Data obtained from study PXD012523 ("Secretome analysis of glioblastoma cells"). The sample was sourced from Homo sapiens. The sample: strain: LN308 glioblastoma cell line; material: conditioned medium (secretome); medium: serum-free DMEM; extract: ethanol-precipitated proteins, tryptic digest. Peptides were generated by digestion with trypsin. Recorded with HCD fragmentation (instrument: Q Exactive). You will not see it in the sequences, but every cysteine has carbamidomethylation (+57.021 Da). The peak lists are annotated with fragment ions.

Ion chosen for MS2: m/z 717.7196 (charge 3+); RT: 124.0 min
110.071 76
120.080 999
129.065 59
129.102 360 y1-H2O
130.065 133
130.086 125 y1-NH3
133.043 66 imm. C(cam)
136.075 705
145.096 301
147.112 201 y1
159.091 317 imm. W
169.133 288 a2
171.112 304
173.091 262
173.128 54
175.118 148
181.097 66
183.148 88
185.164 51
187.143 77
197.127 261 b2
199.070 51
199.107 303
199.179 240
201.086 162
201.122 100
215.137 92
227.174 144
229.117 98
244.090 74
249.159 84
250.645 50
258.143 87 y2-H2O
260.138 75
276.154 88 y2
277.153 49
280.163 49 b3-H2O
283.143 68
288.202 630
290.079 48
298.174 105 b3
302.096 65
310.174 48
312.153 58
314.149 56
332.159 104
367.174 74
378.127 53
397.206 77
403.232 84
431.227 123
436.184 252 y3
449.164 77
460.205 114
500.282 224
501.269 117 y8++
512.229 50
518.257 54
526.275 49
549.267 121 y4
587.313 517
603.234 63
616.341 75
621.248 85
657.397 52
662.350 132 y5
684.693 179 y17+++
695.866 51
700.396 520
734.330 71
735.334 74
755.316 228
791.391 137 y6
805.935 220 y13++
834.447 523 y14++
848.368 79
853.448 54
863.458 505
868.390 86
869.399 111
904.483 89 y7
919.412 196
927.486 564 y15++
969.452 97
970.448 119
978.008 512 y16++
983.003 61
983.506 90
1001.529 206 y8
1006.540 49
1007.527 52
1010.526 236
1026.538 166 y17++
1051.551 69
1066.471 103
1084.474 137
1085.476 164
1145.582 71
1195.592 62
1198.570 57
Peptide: VPTWGPLRGWPLELLCEK [99%]
Modifications: only the fixed ones
Elemental formula: C101H155N25O25S
Calculated mass: 2150.1347 Da
Precursor error: +1.1 ppm
Intensity explained: 32%
Cleavages seen: 13 of 17
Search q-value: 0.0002
Source protein: Interleukin enhancer-binding factor 3 (ILF3, Q12906)
Residues: 240-257
Species: Homo sapiens
Order not shown by the fragments: P6-W10